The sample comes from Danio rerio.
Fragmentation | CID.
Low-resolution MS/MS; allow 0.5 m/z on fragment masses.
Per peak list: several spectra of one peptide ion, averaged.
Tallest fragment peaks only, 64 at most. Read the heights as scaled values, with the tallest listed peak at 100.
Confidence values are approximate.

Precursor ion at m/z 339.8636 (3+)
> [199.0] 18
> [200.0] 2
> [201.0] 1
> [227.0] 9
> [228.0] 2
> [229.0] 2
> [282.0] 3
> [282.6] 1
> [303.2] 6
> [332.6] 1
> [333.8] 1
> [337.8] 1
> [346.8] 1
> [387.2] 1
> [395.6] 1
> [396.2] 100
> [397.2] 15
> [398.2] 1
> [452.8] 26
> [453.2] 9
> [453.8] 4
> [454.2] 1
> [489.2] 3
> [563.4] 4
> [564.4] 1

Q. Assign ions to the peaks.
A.
mz,ion
303.2,y2 +KR
563.4,y4 +ME
282.0,y4++
396.2,y6++ +VE
452.8,y7++ +L
227.0,b2 +LL
199.0,a2
564.4,y4 iso1

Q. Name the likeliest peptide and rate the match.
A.
* LLVEMEKR (confident)

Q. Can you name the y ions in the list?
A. y2, y4, y6 and y7.

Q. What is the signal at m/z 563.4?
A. The peak at m/z 563.4 is assigned to y4, which represents the last 4 residues (MEKR), charge 1+.

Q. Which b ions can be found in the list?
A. b2.

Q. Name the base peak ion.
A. m/z 396.2: y6++, the last 6 residues (VEMEKR), charge 2+.